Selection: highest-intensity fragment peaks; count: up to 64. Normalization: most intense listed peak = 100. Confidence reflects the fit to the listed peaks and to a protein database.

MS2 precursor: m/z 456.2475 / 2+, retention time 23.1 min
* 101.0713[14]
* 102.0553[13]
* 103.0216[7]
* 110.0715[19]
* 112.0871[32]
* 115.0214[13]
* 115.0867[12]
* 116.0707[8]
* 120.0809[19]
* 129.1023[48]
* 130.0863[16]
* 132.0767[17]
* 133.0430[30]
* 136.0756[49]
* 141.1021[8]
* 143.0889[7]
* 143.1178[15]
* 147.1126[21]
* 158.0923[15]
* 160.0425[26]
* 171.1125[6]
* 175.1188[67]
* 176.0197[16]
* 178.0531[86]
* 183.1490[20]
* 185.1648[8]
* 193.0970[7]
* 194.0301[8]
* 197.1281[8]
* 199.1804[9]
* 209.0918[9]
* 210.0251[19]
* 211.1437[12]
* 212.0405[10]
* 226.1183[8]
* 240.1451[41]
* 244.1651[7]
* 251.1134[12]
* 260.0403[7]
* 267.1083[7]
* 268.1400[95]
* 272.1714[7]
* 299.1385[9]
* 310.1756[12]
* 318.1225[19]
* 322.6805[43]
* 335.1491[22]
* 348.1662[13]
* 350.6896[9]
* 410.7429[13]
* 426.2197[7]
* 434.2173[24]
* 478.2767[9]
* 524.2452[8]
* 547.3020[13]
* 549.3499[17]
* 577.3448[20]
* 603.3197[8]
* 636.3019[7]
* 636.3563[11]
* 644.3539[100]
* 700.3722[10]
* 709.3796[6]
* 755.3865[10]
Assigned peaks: {"175.1188": "y1", "335.1491": "y2", "434.2173": "y3", "547.3020": "y4", "644.3539": "y5", "322.6805": "y5^2", "268.1400": "b2", "478.2767": "b4", "577.3448": "b5", "158.0923": "y1-NH3", "318.1225": "y2-NH3", "251.1134": "b2-NH3", "348.1662": "b3-NH3", "240.1451": "a2", "549.3499": "a5", "101.0713": "Imm-Q", "112.0871": "Imm-R-NH3", "133.0430": "Imm-C(cam)"}
Assignment: (-17.03)-QRPLVC(+57.02)R (confidence 99%)
Formula: C38H66N14O10S | Mass error: -0.3 ppm | Share of listed intensity explained: 47% | Bond coverage: 5 of 6 | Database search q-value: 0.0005 | Order not shown by the fragments: Q1-R2

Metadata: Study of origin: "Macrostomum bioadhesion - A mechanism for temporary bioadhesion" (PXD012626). The origin of the sample is Macrostomum lignano. Experimental condition: strain: DV1; material: adhesive footprints. The digest was prepared with trypsin. Tandem mass spectra were obtained on Q Exactive by means of HCD fragmentation.